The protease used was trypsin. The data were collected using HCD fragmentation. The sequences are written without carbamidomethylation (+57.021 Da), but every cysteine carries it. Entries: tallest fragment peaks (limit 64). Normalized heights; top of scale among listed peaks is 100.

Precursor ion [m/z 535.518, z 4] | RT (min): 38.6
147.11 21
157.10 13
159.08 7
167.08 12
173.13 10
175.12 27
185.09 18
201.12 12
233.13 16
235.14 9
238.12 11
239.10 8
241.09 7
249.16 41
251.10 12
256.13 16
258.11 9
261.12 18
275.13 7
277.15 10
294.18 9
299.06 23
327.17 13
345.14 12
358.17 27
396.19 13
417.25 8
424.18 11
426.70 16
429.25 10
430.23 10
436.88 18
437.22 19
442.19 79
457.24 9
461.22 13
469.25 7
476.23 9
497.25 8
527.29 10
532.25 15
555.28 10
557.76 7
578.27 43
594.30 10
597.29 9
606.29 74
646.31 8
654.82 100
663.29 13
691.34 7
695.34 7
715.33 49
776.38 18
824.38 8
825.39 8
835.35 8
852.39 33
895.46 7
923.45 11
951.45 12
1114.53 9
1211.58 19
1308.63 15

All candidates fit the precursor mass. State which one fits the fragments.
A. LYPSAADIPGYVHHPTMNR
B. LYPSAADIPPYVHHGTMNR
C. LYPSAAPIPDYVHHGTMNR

(B)
The matched b and y ions number 8 for A, 16 for B and 12 for C.

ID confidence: high
Peak assignments:
PS-CO internal: 157.10
SA internal: 159.08
PS-H2O internal: 167.08
y1: 175.12
PS internal: 185.09
YP-CO internal: 233.13
PSA-H2O internal: 238.12
a2: 249.16
PSA internal: 256.13
AAD internal: 258.11
YP internal: 261.12
HH internal: 275.13
b2: 277.15
PSAA internal: 327.17
SAAD internal: 345.14
y6(2+): 358.17
y7(2+): 426.70
y11(3+): 436.88
y11(3+) isotope: 437.22
PSAAD internal: 442.19
PPYV internal: 457.24
y8(2+): 476.23
PSAADI internal: 555.28
y9(2+): 557.76
y5: 578.27
PPYVH internal: 594.30
y10-H2O(2+): 597.29
y10(2+): 606.29
y11-NH3(2+): 646.31
y11(2+): 654.82
y6: 715.33
y7-NH3: 835.35
y7: 852.39
y17-NH3(2+): 923.45
y8: 951.45
y9: 1114.53
y10: 1211.58
y11: 1308.63